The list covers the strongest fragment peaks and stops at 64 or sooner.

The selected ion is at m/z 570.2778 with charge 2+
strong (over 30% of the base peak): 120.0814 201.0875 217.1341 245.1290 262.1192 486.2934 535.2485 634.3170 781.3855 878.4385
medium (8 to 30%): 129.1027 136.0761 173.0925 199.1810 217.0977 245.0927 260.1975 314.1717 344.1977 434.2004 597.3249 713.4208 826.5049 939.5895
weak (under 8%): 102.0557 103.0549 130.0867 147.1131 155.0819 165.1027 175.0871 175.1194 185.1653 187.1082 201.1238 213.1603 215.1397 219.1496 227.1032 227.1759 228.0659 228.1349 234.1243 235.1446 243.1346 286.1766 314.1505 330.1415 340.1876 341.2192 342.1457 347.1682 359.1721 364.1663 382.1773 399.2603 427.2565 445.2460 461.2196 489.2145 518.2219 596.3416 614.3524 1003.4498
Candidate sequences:
1) FNPFVTSD[Carbamidomethyl]R 90%
Modifications: carbamidomethylation on D8; Formula: C51H74N14O16; Monoisotopic mass: 1138.5407 Da; Error: +0.3 ppm; Explained intensity: 59%; Cleavages seen: 7 of 8; Stretches of unproven order: F1-N2
Interpreted peaks:
mz,ion
120.0814,F immonium
175.1194,y(1)
201.1238,internal VT
217.1341,internal PF-CO
234.1243,a(2)
245.0927,b(2)-NH3
245.1290,internal PF
262.1192,b(2)
330.1415,y(2)-NH3
342.1457,b(3)-NH3
344.1977,internal PFV
347.1682,y(2)
359.1721,b(3)
434.2004,y(3)
445.2460,internal PFVT
489.2145,b(4)-NH3
518.2219,y(4)-NH3
535.2485,y(4)
634.3170,y(5)
781.3855,y(6)
878.4385,y(7)

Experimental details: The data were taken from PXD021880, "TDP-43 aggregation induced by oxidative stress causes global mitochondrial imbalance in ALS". Sample origin: Mus musculus. The sample was digested using trypsin. The mass spectrometer used for acquisition was Q Exactive HF. Multiply charged fragments may be listed at their singly charged m/z, since the data were charge-deconvoluted.